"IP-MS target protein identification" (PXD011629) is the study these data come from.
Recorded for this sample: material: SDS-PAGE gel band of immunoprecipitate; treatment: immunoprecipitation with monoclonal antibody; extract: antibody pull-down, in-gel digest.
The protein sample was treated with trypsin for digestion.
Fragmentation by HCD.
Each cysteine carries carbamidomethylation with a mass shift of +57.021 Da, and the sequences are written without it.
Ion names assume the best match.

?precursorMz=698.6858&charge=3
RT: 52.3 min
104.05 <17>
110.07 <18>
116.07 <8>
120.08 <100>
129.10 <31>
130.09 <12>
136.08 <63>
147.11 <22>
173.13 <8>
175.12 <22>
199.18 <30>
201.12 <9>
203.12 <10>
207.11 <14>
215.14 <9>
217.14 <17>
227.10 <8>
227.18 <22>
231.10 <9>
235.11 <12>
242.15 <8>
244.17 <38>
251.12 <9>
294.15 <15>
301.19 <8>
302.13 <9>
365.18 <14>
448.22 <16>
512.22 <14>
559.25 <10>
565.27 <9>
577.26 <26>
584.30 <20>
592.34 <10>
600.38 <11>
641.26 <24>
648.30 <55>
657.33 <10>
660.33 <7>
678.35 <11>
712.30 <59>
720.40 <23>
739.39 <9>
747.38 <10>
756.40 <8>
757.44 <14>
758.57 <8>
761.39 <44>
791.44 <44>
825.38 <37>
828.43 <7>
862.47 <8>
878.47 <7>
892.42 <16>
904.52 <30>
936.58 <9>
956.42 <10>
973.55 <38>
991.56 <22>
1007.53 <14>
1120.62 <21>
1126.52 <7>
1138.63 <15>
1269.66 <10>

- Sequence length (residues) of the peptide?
  Residues: 18.

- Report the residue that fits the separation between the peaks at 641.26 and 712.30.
  Observed 71.04, residue mass 71.04, matched to alanine (A).

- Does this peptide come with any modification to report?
  Yes, it carries oxidation on M15 and oxidation on M17.

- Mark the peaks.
    147.11 y1
  294.15 y2
  365.18 y3
  512.22 y4
  641.26 y5
  712.30 y6
  825.38 y7
  956.42 y8
  227.18 b2
  592.34 b5
  720.40 b6
  791.44 b7
  904.52 b8
  991.56 b9
  1138.63 b10
  1269.66 b11
  129.10 y1-H2O
  130.09 y1-NH3
  301.19 y3-CH4SO
  448.22 y4-CH4SO
  577.26 y5-CH4SO
  648.30 y6-CH4SO
  761.39 y7-CH4SO
  892.42 y8-CH4SO
  1126.52 y10-CH4SO
  973.55 b9-H2O
  1120.62 b10-H2O
  199.18 a2
  173.13 int(IS-CO)
  201.12 int(IS)
  207.11 int(SF-CO)
  235.11 int(SF)
  104.05 immonium M
  110.07 immonium H
  120.08 immonium F

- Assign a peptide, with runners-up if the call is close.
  {"LLVEHQAISFMLAEM[+15.9949]AM[+15.9949]K": "near certain, 99%"}

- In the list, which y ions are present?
  y1, y2, y3, y4, y5, y6, y7 and y8.

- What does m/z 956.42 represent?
  What appears at m/z 956.42 is y8, namely the last 8 residues (MLAEMAMK), charge 1+.

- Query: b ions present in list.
  b2, b5, b6, b7, b8, b9, b10 and b11.

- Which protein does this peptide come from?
  Medium-chain specific acyl-CoA dehydrogenase, mitochondrial (ACADM, P11310, Homo sapiens), residues 312 to 329.